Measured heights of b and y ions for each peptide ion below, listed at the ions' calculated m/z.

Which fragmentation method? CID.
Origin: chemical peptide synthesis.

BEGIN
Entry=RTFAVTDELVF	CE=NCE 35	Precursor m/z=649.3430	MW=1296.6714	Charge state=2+
258.156:1[b2] 265.155:32[y2]
288.169:1[b5^2] 338.692:1[b6^2]
378.239:4[y3] 396.206:1[b7^2]
405.224:3[b3] 460.727:28[b8^2]
476.262:13[b4] 507.281:7[y4]
517.269:396[b9^2] 566.803:999[b10^2]
575.330:66[b5] 622.308:12[y5]
676.378:14[b6] 723.356:26[y6]
791.405:9[b7] 822.424:5[y7]
893.461:2[y8] 920.447:54[b8]
1033.531:260[b9] 1040.530:2[y9]
1132.600:46[b10]
END

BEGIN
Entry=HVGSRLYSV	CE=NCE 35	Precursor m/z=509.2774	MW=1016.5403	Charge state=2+
191.098:1[b4^2] 205.118:18[y2]
237.135:341[b2] 269.148:8[b5^2]
294.156:4[b3] 319.187:1[y5^2]
325.690:7[b6^2] 368.182:5[y3]
381.188:2[b4] 407.222:112[b7^2]
440.748:8[y8^2] 450.738:122[b8^2]
481.266:2[y4] 537.289:8[b5]
637.367:9[y5] 650.373:16[b6]
724.399:25[y6] 781.420:999[y7]
813.437:24[b7] 880.489:208[y8]
900.469:6[b8]
END

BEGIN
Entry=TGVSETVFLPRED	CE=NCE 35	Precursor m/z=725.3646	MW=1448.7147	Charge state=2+
258.145:7[b3] 263.087:3[y2]
345.177:6[b4] 419.188:23[y3]
438.235:7[y7^2] 474.219:25[b5]
516.241:999[y4] 553.280:3[y9^2]
575.267:29[b6] 594.325:21[b11^2]
596.796:9[y10^2] 629.325:325[y5]
646.330:31[y11^2] 658.846:88[b12^2]
674.336:131[b7] 776.394:577[y6]
821.404:112[b8] 875.462:110[y7]
934.488:317[b9] 976.510:125[y8]
1031.541:11[b10] 1105.552:27[y9]
1187.642:21[b11] 1192.584:73[y10]
1291.653:1[y11] 1316.684:1[b12]
1348.674:1[y12]
END

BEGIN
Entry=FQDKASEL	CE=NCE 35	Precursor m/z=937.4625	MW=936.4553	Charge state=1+
276.134:49[b2] 391.161:112[b3]
419.214:7[y4] 519.256:278[b4]
547.309:118[y5] 590.293:540[b5]
662.336:304[y6] 677.325:280[b6]
790.394:28[y7] 806.368:999[b7]
END

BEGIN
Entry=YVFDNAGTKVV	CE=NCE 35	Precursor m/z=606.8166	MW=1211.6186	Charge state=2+
217.155:51[y2] 252.163:1[y5^2]
263.139:101[b2] 345.250:31[y3]
402.217:2[y8^2] 410.207:17[b3]
446.297:16[y4] 475.751:68[y9^2]
498.743:596[b9^2] 503.319:51[y5]
525.234:69[b4] 525.285:69[y10^2]
548.277:999[b10^2] 574.356:70[y6]
639.277:23[b5] 688.399:43[y7]
710.314:44[b6] 767.336:8[b7]
803.426:56[y8] 868.384:59[b8]
950.494:289[y9] 996.479:379[b9]
1049.563:5[y10] 1095.547:90[b10]
END

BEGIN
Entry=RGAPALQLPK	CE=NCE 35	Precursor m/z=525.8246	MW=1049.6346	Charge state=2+
214.130:4[b2] 227.132:27[b5^2]
244.166:454[y2] 283.674:29[b6^2]
285.167:11[b3] 335.218:1[y6^2]
347.703:41[b7^2] 357.250:82[y3]
382.220:2[b4] 383.745:2[y7^2]
404.245:35[b8^2] 419.263:2[y8^2]
453.257:91[b5] 485.308:21[y4]
566.341:75[b6] 598.392:7[y5]
669.429:1[y6] 694.399:306[b7]
766.482:21[y7] 807.484:999[b8]
837.519:3[y8] 894.541:32[y9]
904.536:2[b9]
END

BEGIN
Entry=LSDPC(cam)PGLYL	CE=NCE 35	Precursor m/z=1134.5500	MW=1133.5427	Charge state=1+
316.150:1[b3] 408.249:2[y3]
413.203:7[b4] 465.271:2[y4]
562.324:601[y5] 573.234:54[b5]
670.286:11[b6] 722.354:43[y6]
727.308:48[b7] 819.407:547[y7]
840.392:706[b8] 934.434:162[y8]
1003.455:999[b9] 1021.466:15[y9]
END

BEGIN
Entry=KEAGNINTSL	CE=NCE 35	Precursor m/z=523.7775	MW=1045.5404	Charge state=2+
219.134:475[y2] 258.145:71[b2]
307.169:4[b6^2] 320.182:196[y3]
329.182:127[b3] 364.190:18[b7^2]
386.203:54[b4] 414.714:260[b8^2]
434.225:535[y4] 458.230:710[b9^2]
500.246:245[b5] 547.309:200[y5]
613.330:999[b6] 661.352:31[y6]
718.373:112[y7] 727.373:462[b7]
789.410:171[y8] 828.421:856[b8]
915.453:560[b9] 918.453:6[y9]
END